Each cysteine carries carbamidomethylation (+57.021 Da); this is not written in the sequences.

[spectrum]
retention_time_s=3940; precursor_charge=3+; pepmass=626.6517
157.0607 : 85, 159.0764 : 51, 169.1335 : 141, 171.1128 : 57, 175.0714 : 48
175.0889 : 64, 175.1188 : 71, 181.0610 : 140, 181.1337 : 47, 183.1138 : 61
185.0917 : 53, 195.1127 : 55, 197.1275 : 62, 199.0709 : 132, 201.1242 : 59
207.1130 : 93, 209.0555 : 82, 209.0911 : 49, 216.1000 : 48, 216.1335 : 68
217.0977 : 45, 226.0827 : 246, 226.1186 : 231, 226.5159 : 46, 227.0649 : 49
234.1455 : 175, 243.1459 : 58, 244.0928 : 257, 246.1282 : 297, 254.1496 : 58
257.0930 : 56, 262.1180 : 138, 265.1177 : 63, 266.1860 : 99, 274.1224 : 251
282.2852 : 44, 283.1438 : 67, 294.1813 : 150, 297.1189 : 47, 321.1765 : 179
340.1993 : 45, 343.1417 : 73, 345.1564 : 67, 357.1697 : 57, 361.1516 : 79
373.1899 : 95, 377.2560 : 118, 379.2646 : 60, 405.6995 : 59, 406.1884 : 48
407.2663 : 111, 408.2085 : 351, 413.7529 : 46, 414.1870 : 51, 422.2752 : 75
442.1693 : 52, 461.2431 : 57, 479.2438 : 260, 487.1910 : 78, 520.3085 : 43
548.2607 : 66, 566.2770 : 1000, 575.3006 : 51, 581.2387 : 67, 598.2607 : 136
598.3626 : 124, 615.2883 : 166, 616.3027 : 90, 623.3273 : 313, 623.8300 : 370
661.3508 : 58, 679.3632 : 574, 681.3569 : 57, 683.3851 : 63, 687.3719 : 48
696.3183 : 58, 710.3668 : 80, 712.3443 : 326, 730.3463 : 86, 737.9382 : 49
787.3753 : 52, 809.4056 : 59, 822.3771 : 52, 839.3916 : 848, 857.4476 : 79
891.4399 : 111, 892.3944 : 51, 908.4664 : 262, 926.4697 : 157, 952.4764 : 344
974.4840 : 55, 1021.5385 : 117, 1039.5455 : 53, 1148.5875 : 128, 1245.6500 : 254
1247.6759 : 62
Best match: ENFNKPPVICISASSSK [99%]
Formula: C81H132N22O27S; Theoretical neutral mass: 1876.9353 Da; Matched intensity: 72%; Bond coverage: 12 of 16; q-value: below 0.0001; Species: Cupriavidus metallidurans
Assignments: 234.15 is y2+; 321.18 is y3+; 408.21 is y4+; 479.24 is y5+; 566.28 is y6+; 679.36 is y7+; 839.39 is y8+; 952.48 is y9+; 1148.59 is y11+; 1245.65 is y12+; 623.33 is y12++; 687.37 is y13++; 244.09 is b2+; 730.35 is b6+; 926.47 is b8+; 1039.55 is b9+; 216.13 is y2-H2O+; 548.26 is y6-H2O+; 661.35 is y7-H2O+; 226.08 is b2-H2O+; 227.06 is b2-NH3+; 487.19 is b4-H2O+; 615.29 is b5-H2O+; 712.34 is b6-H2O+; 357.17 is b6-NH3++; 908.47 is b8-H2O+; 1021.54 is b9-H2O+; 216.10 is a2+; 157.06 is int(SS-H2O); 159.08 is int(SA); 169.13 is int(PV-CO); 175.07 is int(SS); 183.11 is int(IS-H2O); 195.11 is int(PP); 197.13 is int(PV); 201.12 is int(IS); 243.15 is int(NK); 246.13 is int(IC-CO); 262.12 is int(NF); 274.12 is int(IC); 294.18 is int(PPV); 340.20 is int(NKP); 343.14 is int(CIS-H2O); 361.15 is int(CIS); 373.19 is int(VIC); 407.27 is int(PPVI); 422.28 is int(KPPV); 623.83 is y12++ iso1

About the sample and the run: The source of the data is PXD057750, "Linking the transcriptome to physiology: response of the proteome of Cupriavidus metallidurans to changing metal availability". Taxonomy: Cupriavidus metallidurans CH34. Sample conditions: medium: Tris-buffered mineral salt medium with sodium gluconate. Proteins were subjected to digestion with trypsin. Acquired on Orbitrap Exploris 480 with HCD.